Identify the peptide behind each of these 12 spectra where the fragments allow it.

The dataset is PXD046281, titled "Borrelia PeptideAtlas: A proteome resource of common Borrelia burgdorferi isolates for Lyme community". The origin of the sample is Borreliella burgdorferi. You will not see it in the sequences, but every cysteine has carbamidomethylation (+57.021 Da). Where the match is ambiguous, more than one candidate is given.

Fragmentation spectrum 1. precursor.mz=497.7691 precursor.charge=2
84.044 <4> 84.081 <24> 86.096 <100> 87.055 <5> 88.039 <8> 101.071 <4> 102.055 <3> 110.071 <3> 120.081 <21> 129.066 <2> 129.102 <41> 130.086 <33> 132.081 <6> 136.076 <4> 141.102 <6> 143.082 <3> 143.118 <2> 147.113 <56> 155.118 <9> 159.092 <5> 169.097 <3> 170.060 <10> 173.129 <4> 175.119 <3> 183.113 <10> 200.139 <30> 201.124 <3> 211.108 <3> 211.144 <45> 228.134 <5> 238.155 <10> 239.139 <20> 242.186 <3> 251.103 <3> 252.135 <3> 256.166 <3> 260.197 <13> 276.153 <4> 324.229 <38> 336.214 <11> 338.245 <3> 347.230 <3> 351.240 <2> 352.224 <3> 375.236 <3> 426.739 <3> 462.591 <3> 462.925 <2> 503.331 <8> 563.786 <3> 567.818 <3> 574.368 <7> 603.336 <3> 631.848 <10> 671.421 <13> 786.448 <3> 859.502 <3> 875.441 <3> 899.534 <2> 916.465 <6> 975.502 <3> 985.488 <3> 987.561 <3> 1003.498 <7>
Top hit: LPIS(ph)IMIK (confident, 98%)
PTMs: phosphorylation on S4
Theoretical neutral mass: 993.5334 Da
Matched intensity: 53%
Backbone bonds with an ion: 4 of 7
Neutral mass: 993.524 Da
Explained peaks: 147.113: y1; 260.197: y2; 211.144: b2; 324.229: b3; 129.102: y1-H2O; 130.086: y1-NH3; 242.186: y2-H2O; 84.081: K-NH3 immonium; 86.096: L/I immonium

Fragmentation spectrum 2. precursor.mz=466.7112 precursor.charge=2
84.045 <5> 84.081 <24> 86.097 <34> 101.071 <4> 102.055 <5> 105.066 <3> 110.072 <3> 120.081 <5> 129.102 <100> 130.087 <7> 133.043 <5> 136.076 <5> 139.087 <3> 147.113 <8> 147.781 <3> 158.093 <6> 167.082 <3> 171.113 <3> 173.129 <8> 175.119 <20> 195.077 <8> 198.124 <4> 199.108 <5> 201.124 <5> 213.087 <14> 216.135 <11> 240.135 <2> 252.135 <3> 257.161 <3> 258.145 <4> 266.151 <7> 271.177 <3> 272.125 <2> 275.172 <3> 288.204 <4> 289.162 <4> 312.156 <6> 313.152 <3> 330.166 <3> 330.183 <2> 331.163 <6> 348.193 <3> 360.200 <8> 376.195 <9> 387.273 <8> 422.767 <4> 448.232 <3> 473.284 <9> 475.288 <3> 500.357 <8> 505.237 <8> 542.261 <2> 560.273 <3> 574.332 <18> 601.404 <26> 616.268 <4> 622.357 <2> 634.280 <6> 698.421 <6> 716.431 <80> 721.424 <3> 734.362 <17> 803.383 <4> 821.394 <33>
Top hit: no peptide assigned
Neutral mass: 931.408 Da

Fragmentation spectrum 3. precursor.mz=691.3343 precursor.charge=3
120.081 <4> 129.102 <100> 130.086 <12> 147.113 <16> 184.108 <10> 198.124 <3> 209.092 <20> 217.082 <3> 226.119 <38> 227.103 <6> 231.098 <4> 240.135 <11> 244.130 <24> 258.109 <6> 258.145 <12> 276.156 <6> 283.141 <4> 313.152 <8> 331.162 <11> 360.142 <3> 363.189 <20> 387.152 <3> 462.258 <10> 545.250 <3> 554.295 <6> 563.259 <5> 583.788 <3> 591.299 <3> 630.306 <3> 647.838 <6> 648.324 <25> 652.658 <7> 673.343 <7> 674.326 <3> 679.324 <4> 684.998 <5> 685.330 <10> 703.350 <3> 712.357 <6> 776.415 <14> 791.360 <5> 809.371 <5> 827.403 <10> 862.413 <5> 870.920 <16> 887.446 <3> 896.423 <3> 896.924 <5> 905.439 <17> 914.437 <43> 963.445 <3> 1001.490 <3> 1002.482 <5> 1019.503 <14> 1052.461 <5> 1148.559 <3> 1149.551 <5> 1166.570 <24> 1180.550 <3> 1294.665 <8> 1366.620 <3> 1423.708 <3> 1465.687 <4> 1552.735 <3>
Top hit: unassigned
Neutral mass: 2070.981 Da

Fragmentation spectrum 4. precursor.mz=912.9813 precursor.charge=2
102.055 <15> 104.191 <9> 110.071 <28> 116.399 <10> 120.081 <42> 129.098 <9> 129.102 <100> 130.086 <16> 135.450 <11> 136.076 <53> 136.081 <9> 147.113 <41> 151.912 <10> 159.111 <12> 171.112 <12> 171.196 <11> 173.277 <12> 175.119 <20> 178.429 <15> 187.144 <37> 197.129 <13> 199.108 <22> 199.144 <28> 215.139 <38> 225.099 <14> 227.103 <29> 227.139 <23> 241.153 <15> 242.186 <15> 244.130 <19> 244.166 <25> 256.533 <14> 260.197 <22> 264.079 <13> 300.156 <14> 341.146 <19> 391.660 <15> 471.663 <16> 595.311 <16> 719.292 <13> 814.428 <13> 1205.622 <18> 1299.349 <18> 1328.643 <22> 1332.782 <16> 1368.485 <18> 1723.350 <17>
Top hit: no confident match
Neutral mass: 1823.948 Da

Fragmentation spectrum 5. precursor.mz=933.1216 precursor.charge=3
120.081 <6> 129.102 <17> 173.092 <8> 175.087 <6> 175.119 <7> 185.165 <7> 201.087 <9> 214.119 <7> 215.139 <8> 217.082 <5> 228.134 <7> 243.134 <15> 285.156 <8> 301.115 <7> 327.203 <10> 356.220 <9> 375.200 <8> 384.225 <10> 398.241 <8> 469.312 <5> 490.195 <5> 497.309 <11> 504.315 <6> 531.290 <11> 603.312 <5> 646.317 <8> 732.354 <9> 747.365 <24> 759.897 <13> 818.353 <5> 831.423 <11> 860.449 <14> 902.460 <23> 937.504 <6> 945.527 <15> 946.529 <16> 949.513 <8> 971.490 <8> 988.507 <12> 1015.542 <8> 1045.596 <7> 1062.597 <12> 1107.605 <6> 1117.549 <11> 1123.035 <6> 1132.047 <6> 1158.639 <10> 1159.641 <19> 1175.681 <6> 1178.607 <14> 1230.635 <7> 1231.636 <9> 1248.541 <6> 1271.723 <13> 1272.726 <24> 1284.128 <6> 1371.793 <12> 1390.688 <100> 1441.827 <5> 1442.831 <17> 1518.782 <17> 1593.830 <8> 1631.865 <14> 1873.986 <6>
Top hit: SEDT(ph)ANLIEILKPDYIAVELDEAR (probable, 90%); alternatively S(ph)EDTANLIEILKPDYIAVELDEAR (unlikely, 10%)
PTMs: phosphorylation on T4
Theoretical neutral mass: 2796.3470 Da
Matched intensity: 36%
Backbone bonds with an ion: 14 of 23
Neutral mass: 2796.343 Da
Explained peaks, taking the likeliest candidate: 175.119: y1; 375.200: y3; 603.312: y5; 732.354: y6; 831.423: y7; 902.460: y8; 1015.542: y9; 1178.607: y10; 1390.688: y12; 1518.782: y13; 759.897: y13(2+); 1631.865: y14; 1873.986: y16; 937.504: y16(2+); 1107.605: y19(2+); 217.082: b2; 356.220: int(LIE)

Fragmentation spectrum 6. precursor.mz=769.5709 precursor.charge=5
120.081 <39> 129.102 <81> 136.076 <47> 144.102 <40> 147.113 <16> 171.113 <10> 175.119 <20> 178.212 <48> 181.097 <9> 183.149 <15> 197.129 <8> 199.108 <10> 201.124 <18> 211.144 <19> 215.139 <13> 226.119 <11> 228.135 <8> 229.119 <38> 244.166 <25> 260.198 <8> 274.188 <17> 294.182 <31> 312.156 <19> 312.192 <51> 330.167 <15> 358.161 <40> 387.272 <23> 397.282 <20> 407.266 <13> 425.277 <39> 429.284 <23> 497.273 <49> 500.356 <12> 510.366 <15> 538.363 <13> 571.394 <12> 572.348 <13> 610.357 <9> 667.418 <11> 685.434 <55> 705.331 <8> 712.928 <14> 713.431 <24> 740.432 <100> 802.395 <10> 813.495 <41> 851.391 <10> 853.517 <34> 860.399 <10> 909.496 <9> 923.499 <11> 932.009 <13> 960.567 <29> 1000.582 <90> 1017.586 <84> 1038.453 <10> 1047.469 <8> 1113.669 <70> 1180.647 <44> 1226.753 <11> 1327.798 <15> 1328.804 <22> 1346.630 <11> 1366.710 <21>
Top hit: none found
Neutral mass: 3842.818 Da

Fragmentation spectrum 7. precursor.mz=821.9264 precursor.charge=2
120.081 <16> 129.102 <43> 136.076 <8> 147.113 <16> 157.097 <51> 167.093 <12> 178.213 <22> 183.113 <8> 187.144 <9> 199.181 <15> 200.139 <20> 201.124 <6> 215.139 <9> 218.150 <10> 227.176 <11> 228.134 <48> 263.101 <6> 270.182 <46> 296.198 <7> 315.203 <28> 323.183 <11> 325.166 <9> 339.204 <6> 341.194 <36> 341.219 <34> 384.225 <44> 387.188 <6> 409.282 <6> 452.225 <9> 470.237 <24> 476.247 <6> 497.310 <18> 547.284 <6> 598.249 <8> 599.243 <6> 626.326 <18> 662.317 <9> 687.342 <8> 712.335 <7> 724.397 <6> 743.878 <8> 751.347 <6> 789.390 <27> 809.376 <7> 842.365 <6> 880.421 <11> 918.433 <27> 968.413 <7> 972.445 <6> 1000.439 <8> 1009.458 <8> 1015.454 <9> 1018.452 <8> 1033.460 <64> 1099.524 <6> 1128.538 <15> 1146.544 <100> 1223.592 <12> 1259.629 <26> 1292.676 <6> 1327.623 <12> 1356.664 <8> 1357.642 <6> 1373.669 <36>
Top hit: unidentified
Neutral mass: 1641.838 Da

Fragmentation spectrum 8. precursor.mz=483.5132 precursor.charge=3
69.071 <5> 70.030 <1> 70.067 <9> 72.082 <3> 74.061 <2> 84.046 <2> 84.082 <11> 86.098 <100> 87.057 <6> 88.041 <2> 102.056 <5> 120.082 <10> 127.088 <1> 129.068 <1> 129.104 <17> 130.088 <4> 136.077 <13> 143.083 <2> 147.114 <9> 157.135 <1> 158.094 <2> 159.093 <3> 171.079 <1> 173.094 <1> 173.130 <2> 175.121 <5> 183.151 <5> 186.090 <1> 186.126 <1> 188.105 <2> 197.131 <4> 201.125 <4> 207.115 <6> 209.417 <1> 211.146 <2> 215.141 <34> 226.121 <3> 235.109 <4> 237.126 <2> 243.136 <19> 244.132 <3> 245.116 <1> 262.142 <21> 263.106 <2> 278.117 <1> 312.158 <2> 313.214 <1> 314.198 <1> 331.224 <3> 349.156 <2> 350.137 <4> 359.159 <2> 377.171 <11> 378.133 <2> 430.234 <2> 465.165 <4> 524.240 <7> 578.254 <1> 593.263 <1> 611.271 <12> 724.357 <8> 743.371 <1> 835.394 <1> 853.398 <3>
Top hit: unassigned
Neutral mass: 1447.518 Da

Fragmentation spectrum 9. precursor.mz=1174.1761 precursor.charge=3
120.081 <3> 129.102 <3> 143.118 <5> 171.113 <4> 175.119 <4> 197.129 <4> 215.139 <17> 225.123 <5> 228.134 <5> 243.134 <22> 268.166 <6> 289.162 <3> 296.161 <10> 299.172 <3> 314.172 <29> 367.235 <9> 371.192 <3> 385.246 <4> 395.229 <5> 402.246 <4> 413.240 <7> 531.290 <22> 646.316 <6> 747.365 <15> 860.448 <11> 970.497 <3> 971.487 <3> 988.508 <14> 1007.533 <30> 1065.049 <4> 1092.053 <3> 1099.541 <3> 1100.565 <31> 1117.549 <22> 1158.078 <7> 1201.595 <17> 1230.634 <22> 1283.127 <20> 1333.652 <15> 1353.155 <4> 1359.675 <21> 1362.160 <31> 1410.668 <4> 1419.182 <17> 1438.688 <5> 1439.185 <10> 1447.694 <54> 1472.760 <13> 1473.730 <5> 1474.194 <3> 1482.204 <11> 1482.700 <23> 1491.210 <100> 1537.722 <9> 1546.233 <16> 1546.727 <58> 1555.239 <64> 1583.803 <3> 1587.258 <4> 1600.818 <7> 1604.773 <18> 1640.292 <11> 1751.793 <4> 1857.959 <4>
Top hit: AVQS(ph)GNGT(ph)Y(ph)SDADRGSIQIEIEQLTDEINR at M+1 (possible, 45%); alternatively AVQS(ph)GN(deam)GT(ph)Y(ph)SDADRGSIQIEIEQLTDEINR (unlikely, 30%); alternatively AVQS(ph)GNGT(ph)YS(ph)DADRGSIQIEIEQLTDEINR at M+1 (unlikely, 10%); alternatively AVQS(ph)GNGTY(ph)S(ph)DADRGSIQIEIEQLTDEINR at M+1 (unlikely, 10%)
Neutral mass: 3519.506 Da (M+1 peak)
Explained peaks, taking the likeliest candidate: 175.119: y1; 289.162: y2; 402.246: y3; 531.290: y4; 646.316: y5; 747.365: y6; 860.448: y7; 988.508: y8; 1117.549: y9; 1230.634: y10; 1359.675: y11; 1472.760: y12; 1600.818: y13; 1857.959: y16; 1007.533: y17(2+); 1065.049: y18(2+); 1100.565: y19(2+); 1158.078: y20(2+); 1201.595: y21(2+); 171.113: b2; 299.172: b3; 970.497: y8-H2O; 971.487: y8-NH3; 1099.541: y9-H2O; 1583.803: y13-NH3; 1092.053: y19-NH3(2+); 143.118: a2; 371.192: int(QIE)

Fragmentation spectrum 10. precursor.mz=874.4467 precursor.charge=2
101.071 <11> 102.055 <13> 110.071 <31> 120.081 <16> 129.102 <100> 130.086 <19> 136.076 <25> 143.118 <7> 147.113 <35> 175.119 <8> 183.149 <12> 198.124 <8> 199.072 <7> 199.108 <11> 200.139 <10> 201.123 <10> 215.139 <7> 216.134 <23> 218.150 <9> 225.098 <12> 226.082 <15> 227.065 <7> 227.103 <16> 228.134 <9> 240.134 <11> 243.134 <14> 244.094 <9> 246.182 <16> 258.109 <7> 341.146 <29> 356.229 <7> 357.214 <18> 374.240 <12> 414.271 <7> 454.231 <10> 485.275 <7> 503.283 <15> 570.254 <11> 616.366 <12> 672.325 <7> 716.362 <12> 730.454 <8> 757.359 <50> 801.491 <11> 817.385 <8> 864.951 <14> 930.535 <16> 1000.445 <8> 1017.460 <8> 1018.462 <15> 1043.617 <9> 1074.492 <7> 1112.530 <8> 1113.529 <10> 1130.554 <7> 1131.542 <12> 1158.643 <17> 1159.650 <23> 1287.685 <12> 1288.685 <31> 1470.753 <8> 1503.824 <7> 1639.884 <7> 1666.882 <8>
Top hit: no peptide assigned
Neutral mass: 1746.879 Da

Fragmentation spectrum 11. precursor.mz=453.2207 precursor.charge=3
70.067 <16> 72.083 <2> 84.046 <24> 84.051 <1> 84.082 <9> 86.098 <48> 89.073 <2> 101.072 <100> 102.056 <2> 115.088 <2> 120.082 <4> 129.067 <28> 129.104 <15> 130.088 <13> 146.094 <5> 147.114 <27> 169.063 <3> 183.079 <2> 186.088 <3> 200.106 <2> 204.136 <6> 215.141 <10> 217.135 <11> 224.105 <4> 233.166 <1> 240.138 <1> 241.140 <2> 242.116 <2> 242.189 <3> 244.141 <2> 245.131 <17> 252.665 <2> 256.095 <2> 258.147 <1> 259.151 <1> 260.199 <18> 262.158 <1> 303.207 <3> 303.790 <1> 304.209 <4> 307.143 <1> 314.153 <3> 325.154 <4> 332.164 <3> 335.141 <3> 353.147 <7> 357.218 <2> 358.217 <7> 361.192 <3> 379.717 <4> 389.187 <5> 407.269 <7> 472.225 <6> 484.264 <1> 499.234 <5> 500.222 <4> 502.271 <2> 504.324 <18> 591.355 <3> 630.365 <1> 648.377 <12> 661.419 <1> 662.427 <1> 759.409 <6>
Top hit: not identified
Neutral mass: 1356.640 Da

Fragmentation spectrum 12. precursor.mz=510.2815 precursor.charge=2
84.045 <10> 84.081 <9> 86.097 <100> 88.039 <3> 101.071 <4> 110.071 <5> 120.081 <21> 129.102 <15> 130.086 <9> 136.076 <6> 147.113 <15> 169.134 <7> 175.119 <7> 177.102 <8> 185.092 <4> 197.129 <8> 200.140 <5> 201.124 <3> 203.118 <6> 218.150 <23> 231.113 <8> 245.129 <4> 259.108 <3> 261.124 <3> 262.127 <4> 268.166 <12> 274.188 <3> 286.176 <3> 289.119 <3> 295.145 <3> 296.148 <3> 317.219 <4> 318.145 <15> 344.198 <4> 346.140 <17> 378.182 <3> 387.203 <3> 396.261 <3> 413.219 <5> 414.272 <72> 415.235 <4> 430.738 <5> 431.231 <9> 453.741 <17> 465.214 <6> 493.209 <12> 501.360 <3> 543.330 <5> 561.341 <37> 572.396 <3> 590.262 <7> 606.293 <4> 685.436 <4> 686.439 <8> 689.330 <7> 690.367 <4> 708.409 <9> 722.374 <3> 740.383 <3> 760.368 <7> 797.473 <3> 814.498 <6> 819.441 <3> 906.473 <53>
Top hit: (ac)-IS(ph)GILPGLK (confident, 99%)
PTMs: acetylation on the N-terminus and phosphorylation on S2
Theoretical neutral mass: 1018.5464 Da
Matched intensity: 40%
Backbone bonds with an ion: 5 of 8
Neutral mass: 1018.548 Da
Explained peaks: 147.113: y1; 317.219: y3; 414.272: y4; 493.209: b4; 606.293: b5; 760.368: b7; 129.102: y1-H2O; 130.086: y1-NH3; 396.261: y4-H2O; 465.214: a4; 268.166: int(LPG); 84.081: K-NH3 immonium; 86.097: L/I immonium